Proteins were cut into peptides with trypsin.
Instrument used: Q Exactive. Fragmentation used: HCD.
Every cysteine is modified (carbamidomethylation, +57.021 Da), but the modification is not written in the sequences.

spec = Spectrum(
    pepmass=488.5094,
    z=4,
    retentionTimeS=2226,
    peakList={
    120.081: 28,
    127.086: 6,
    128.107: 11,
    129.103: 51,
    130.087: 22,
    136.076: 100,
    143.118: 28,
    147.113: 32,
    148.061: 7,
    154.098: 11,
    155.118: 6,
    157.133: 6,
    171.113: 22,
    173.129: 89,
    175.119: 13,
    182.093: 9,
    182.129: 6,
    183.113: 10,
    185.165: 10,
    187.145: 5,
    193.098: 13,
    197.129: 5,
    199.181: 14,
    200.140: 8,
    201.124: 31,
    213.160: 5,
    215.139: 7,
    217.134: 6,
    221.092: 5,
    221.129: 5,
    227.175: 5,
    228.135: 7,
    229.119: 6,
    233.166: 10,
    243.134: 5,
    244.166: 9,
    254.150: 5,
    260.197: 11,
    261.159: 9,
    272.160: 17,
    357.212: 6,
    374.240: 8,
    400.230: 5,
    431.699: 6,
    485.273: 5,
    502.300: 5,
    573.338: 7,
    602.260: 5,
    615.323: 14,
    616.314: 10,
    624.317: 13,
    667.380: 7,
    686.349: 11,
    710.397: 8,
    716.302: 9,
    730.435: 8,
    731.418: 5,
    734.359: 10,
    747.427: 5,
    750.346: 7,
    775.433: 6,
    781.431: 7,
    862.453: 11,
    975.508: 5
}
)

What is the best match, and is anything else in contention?
- TVAVLGYGSQGHAHAQNLK, firm

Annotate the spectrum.
y1 147.11; y2 260.20; y3 374.24; y4 502.30; y5 573.34; y6 710.40; y7 781.43; y9 975.51; y12++ 624.32; y14++ 734.36; b2 201.12; b3 272.16; y1-H2O 129.10; y1-NH3 130.09; y3-NH3 357.21; y4-NH3 485.27; b2-H2O 183.11; b3-H2O 254.15; a2 173.13; a3 244.17; int(VA-CO) 143.12; int(VA) 171.11; int(VL-CO) 185.17; int(GY-CO) 193.10; int(NL-CO) 200.14; int(VL) 213.16; int(GY) 221.09; int(NL) 228.14; immonium Y 136.08

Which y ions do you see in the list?
y1, y2, y3, y4, y5, y6, y7, y9, y12 and y14.

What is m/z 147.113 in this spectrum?
Ion y1 is the peak at m/z 147.113: the last residue (K), charge 1+.